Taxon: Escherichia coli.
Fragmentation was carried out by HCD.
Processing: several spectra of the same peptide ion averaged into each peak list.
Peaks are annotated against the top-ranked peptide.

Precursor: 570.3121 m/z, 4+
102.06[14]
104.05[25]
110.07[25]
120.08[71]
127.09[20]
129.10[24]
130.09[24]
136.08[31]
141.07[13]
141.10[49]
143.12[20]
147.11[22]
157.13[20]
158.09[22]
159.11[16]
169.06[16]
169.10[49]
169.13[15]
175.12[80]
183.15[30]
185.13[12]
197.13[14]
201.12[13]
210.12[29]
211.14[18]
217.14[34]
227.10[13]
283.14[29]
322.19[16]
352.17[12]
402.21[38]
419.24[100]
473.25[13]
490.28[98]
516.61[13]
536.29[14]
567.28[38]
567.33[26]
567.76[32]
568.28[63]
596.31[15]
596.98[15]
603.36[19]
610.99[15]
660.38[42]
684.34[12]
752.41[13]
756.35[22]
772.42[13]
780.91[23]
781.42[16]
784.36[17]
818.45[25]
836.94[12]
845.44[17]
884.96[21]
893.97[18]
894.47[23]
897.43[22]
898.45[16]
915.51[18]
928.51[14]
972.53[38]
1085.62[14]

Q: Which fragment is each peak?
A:
102.06,immonium E
104.05,immonium M
120.08,immonium F
141.10,internal AP-CO
157.13,internal IA-CO
158.09,y1-NH3
169.10,internal AP
169.13,internal PV-CO
175.12,y1
183.15,a2
185.13,internal IA
197.13,internal PV
210.12,y3 2+
211.14,b2
227.10,internal PE
322.19,y2
402.21,y3-NH3
419.24,y3
473.25,y4-NH3
490.28,y4
603.36,y5
660.38,y6
818.45,y8
915.51,y9
972.53,y10

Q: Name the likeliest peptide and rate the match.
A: LPTNPETPVIMIGPGTGIAPFR
Assignment confidence: secure
Alternative assignments: none in contention

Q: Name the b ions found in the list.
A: b2.

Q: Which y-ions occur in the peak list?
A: y1, y2, y3, y4, y5, y6, y8, y9 and y10.

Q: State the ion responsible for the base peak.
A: That peak, m/z 419.24, is y3: the last 3 residues (PFR), charge 1+.